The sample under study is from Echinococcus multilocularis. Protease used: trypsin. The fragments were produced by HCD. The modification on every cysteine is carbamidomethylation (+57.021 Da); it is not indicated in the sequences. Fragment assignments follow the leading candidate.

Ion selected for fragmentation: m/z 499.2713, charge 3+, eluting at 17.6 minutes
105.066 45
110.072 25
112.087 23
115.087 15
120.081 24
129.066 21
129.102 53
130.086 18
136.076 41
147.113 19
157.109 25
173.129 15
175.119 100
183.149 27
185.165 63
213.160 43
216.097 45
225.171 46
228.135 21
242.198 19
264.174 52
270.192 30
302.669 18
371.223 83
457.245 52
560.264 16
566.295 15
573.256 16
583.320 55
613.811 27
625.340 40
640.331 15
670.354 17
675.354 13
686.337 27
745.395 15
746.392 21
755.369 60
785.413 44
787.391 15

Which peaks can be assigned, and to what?
112.087 → immonium R-17
157.109 → y1-18
175.119 → y1
242.198 → a2
264.174 → y4(2+)
270.192 → b2
371.223 → y6(2+)
457.245 → y8(2+)
566.295 → b5-17
583.320 → b5
613.811 → y11(2+)
625.340 → y5-17
670.354 → y12(2+)
755.369 → b7

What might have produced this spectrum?
1. RIPTDGDVDRPVR - 99%

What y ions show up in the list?
y1, y4, y6, y8, y11 and y12.

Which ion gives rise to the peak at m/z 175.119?
The peak at m/z 175.119 is y1: the last residue (R), charge 1+.

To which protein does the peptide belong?
Nucleolin (EmuJ_000074100, A0A087VXT4), residues 260 to 272.